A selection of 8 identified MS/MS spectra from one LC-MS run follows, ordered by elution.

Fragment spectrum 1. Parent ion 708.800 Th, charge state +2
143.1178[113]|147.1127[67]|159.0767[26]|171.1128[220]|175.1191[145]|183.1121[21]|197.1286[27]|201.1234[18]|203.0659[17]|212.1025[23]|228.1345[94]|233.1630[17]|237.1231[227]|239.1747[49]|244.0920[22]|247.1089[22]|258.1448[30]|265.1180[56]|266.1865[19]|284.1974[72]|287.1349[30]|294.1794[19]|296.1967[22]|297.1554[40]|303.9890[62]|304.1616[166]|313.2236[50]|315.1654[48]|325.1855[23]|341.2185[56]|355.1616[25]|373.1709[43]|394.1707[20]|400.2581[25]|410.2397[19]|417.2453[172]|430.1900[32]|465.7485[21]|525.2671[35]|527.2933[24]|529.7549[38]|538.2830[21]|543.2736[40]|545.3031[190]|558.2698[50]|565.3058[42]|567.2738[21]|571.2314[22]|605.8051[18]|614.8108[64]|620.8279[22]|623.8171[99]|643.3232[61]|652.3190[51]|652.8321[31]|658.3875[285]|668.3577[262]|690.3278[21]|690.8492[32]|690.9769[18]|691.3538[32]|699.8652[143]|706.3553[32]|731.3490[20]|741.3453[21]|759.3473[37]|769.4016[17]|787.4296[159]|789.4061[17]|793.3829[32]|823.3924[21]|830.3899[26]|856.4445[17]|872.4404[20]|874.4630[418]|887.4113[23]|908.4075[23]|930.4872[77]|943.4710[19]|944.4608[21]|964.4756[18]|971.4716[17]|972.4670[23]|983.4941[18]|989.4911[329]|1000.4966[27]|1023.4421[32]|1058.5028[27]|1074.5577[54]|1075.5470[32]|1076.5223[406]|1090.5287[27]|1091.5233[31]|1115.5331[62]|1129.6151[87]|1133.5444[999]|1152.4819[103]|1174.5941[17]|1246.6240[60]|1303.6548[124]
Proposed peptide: TYEDDSPEWFK (prob. 0.90)
Protein's organism: Bos taurus | Measured neutral mass: 1415.585 Da | Residues the ladder does not order: T1-Y2, P7-W9
Interpreted peaks: 147.1127 y1, 237.1231 a2, 247.1089 b2-H2O, 265.1180 b2, 294.1794 y2, 706.3553 y5, 793.3829 y6, 908.4075 y7, 1023.4421 y8, 1152.4819 y9

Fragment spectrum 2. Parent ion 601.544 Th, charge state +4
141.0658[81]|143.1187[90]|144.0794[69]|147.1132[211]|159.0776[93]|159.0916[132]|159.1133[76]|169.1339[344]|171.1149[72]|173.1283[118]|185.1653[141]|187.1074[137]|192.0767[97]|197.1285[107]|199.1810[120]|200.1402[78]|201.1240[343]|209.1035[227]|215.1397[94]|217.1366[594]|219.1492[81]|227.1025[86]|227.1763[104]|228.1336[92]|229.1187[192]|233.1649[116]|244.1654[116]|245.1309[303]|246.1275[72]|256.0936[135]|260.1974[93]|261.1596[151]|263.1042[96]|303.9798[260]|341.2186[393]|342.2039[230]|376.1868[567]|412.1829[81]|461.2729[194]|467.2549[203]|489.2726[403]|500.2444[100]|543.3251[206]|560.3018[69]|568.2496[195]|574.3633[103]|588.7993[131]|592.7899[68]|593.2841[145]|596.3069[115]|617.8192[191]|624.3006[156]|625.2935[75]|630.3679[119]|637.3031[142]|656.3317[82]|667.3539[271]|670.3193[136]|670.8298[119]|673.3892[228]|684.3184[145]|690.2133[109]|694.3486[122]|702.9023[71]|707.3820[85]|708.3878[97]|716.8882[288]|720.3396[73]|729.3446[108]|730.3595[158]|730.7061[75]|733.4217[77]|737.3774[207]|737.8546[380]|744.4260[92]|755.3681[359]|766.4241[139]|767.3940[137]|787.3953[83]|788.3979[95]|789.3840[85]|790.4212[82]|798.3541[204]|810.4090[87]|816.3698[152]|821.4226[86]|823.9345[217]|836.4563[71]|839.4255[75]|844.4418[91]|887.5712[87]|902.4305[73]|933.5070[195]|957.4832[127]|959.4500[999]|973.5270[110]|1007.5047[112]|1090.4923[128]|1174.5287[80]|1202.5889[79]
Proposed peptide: AHPFFESISWEDLHHQTPPK (prob. 0.99)
Protein's organism: Bos taurus | Measured neutral mass: 2402.147 Da | Residues the ladder does not order: A1-H2, P3-F5, W10-L13, H15-T17
Interpreted peaks: 147.1132 y1, 159.0916 imm(W), 171.1149 y3++, 209.1035 b2, 244.1654 y2, 341.2186 y3, 592.7899 b10-H2O++, 694.3486 y11++, 707.3820 y6, 729.3446 b6, 737.8546 y12++, 798.3541 b7-H2O, 816.3698 b7, 844.4418 y7, 902.4305 y15++
Probable co-eluting peptide: GTDVVVNLWALHHSEK, charge 3, m/z 602.32; its peaks: 159.0776 b2, 500.2444 y4, 637.3031 y5, 821.4226 y7, 1007.5047 y8

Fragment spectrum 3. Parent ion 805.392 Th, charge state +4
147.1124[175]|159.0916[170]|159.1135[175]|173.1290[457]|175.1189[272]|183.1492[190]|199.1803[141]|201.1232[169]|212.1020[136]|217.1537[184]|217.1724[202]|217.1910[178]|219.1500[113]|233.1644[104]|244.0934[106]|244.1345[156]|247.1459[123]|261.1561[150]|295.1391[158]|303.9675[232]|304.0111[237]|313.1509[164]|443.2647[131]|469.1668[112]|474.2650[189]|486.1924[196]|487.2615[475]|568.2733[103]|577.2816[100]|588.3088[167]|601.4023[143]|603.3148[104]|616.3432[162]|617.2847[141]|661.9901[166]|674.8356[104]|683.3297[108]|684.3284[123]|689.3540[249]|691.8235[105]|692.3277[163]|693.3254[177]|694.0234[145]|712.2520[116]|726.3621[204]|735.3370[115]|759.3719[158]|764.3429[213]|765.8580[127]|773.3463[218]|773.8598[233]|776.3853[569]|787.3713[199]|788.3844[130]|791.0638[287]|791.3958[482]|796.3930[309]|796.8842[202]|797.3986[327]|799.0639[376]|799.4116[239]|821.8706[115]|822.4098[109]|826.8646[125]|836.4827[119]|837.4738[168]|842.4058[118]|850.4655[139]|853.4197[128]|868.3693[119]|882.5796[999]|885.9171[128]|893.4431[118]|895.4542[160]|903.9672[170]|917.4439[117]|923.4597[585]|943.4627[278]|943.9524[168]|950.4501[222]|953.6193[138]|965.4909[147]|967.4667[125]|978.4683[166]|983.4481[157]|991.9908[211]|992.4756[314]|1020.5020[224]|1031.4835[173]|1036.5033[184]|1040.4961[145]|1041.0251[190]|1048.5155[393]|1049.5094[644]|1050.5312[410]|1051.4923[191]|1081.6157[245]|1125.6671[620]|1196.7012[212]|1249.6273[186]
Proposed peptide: TVPISDAAQLPHDYC[+57.0215]TTPGGTLFSTTPGGTR (prob. 0.90)
Protein's organism: Bos taurus | Measured neutral mass: 3217.539 Da | Residues the ladder does not order: T1-V2, P3-L22, P27-T30
Interpreted peaks: 173.1290 a2, 175.1189 y1, 201.1232 b2, 244.1345 y5++, 487.2615 y5, 588.3088 y6, 689.3540 y7, 776.3853 y8, 923.4597 y9

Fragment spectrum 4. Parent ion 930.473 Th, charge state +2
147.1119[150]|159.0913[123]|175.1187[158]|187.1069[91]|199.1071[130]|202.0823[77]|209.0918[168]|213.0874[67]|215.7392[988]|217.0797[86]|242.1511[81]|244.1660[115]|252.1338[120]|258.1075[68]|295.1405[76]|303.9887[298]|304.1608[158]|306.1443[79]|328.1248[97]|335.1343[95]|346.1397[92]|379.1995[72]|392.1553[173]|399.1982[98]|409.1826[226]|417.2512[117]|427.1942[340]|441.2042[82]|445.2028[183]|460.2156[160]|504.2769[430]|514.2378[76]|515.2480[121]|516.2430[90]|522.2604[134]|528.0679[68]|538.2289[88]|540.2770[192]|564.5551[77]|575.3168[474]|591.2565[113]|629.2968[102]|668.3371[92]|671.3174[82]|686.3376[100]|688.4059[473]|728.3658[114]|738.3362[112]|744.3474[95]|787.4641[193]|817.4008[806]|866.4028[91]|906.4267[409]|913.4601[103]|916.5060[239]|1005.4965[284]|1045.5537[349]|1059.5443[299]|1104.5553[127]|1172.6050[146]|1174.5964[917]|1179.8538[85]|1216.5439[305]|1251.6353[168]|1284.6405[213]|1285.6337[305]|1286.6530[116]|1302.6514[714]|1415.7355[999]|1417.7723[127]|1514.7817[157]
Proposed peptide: GGSGSVLQEEEVLASLER (prob. 0.99)
Protein's organism: Bos taurus | Measured neutral mass: 1858.931 Da | Residues the ladder does not order: G1-S3, G4-S5
Interpreted peaks: 175.1187 y1, 187.1069 int(SV), 202.0823 b3, 242.1511 int(LQ), 258.1075 int(QE), 304.1608 y2, 328.1248 b5-H2O, 346.1397 b5, 417.2512 y3, 427.1942 b6-H2O, 445.2028 b6, 504.2769 y4, 540.2770 b7-H2O, 575.3168 y5, 668.3371 b8-H2O, 686.3376 b8, 688.4059 y6, 787.4641 y7, 916.5060 y8, 1045.5537 y9, 1174.5964 y10, 1284.6405 y11-H2O, 1285.6337 b13, 1302.6514 y11, 1415.7355 y12, 1514.7817 y13

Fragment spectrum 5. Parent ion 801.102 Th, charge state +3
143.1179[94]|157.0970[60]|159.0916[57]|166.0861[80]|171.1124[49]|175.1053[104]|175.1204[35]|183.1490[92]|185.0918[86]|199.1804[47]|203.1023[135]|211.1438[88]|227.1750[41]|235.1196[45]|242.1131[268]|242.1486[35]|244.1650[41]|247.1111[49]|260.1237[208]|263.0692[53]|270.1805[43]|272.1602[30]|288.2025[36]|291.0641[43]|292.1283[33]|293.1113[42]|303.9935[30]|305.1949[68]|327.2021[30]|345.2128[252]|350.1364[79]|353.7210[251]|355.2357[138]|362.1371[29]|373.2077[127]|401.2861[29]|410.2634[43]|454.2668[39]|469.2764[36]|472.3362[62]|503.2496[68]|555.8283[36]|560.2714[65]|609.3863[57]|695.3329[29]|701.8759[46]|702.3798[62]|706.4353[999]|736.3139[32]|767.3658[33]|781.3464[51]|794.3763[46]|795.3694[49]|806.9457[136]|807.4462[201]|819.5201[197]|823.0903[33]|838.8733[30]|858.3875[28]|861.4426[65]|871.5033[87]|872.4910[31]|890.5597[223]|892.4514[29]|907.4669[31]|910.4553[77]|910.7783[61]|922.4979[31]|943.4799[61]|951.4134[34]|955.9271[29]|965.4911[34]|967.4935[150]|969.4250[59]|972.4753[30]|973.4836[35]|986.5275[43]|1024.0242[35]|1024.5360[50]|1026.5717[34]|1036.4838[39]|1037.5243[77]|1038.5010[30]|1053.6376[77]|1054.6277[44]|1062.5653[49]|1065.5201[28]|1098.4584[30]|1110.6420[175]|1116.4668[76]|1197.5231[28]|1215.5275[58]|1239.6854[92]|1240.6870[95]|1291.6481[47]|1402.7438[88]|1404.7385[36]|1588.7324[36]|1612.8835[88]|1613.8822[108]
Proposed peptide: LLQLPSMTVENIAVSAHQPQPK (prob. 0.90)
Protein's organism: Bos taurus | Measured neutral mass: 2400.284 Da | Residues the ladder does not order: P5-I12, A13-V14, S15-Q18, P19-Q20, P21-K22
Interpreted peaks: 199.1804 a2, 227.1750 b2, 244.1650 y2, 355.2357 b3, 469.2764 y4, 892.4514 y8, 910.4553 y17-NH3++, 967.4935 y18++, 1024.0242 y19++, 1062.5653 y10
Probable co-eluting peptide: TTGIVM[+15.9949]DSGDGVTHTVPIYEGYALPHAILR, charge 4, m/z 800.66; its peaks: 175.1204 y1, 203.1023 b2, 260.1237 b3, 288.2025 y2, 373.2077 b4, 401.2861 y3, 609.3863 y5, 706.4353 y6, 819.5201 y7, 890.5597 y8, 1110.6420 y10, 1239.6854 y11, 1402.7438 y12, 1612.8835 y14

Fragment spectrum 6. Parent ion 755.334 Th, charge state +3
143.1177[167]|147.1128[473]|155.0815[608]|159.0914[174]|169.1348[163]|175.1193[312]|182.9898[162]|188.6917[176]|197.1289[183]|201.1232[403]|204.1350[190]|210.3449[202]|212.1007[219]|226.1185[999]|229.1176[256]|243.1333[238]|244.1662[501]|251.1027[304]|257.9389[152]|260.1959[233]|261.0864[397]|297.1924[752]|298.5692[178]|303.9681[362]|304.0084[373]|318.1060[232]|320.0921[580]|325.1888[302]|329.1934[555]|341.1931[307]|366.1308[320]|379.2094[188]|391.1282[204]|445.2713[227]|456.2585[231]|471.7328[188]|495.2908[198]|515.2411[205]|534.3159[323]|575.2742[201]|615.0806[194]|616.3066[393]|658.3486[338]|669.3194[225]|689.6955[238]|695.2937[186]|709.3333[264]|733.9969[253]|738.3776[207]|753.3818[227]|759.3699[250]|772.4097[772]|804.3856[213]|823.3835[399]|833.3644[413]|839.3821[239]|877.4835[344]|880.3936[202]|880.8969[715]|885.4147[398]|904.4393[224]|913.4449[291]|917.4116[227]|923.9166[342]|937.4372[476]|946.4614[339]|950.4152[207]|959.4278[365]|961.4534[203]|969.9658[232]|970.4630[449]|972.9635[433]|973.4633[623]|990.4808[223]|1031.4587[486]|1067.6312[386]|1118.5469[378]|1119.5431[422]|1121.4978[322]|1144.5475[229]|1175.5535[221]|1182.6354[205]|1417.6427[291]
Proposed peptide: DGM[+15.9949]ALDEVWDSSHFSLEPGR (prob. 0.90)
Protein's organism: Bos taurus | Measured neutral mass: 2262.980 Da | Residues the ladder does not order: D1-M3, E7-V8, W9-F14, S15-E17, P18-G19
Interpreted peaks: 159.0914 imm(W), 175.1193 y1, 320.0921 b3, 329.1934 y3, 391.1282 b4, 658.3486 y6, 709.3333 y12++, 823.3835 y14++, 880.8969 y15++, 937.4372 y16++, 972.9635 y17++, 973.4633 y17++ isotope, 1417.6427 y12

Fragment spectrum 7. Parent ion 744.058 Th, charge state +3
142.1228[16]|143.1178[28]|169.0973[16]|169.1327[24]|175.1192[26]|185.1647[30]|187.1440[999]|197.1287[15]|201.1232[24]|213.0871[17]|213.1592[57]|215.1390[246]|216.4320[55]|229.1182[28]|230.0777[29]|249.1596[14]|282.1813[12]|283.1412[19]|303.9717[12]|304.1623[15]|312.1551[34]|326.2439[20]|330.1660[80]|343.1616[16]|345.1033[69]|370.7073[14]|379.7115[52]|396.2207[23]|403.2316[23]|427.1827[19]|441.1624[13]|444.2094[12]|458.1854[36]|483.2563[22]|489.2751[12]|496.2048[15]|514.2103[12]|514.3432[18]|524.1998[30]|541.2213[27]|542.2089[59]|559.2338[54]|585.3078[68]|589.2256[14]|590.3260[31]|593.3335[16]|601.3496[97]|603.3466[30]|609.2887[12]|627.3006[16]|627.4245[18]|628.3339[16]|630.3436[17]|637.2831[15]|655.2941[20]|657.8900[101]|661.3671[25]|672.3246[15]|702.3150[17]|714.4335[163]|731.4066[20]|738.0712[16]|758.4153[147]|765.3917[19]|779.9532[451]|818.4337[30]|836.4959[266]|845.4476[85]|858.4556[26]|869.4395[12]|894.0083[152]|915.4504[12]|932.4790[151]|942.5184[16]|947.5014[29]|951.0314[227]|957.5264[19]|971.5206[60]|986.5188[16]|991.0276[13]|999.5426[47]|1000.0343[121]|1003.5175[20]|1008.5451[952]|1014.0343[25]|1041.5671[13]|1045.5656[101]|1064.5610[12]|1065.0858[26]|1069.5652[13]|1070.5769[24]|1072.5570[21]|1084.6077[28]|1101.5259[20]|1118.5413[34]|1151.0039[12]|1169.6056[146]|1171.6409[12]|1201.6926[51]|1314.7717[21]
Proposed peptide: VLILDDATSALDANSQSLVER (prob. 0.90)
Protein's organism: Bos taurus | Measured neutral mass: 2229.152 Da | Residues the ladder does not order: V1-L2, L4-A10, S17-L18
Interpreted peaks: 175.1192 y1, 185.1647 a2, 213.1592 b2, 304.1623 y2, 326.2439 b3, 403.2316 y3, 603.3466 y5, 731.4066 y6, 818.4337 y7, 915.4504 y8-NH3, 932.4790 y8, 999.5426 b10, 1003.5175 y9, 1101.5259 y10-NH3, 1118.5413 y10

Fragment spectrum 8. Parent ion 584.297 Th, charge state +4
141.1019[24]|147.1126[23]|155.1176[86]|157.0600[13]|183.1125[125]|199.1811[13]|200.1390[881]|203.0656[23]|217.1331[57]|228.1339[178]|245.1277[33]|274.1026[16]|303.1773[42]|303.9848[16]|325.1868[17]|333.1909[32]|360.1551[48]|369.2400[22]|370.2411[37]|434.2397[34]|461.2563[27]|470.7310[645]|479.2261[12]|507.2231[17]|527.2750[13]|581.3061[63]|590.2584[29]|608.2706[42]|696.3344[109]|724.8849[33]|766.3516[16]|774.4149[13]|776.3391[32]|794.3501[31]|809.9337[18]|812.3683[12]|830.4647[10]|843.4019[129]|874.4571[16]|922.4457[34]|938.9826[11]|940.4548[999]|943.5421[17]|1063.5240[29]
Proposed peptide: SDAALEEAVAEVLDHRPIDQR (prob. 0.90)
Protein's organism: Bos taurus | Measured neutral mass: 2333.159 Da | Residues the ladder does not order: S1-D2, A4-L5, A10-D14, H15-D19, Q20-R21
Interpreted peaks: 203.0656 b2, 274.1026 b3, 303.1773 y2, 461.2563 y7++, 724.8849 y12++, 774.4149 y13++, 809.9337 y14++, 874.4571 y15++, 938.9826 y16++
Probable co-eluting peptide: NLPFDFTWK, charge 2, m/z 584.30; its peaks: 147.1126 y1, 228.1339 b2, 325.1868 b3, 333.1909 y2, 434.2397 y3, 581.3061 y4, 696.3344 y5, 843.4019 y6, 940.4548 y7

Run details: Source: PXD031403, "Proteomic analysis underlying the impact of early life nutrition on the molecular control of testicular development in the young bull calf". The biological source of the sample is Bos taurus. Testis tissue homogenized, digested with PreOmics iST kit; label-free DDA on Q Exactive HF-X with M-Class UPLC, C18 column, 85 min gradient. Sample details: material: testes parenchyma. The protease here was trypsin. Fragmentation type: HCD.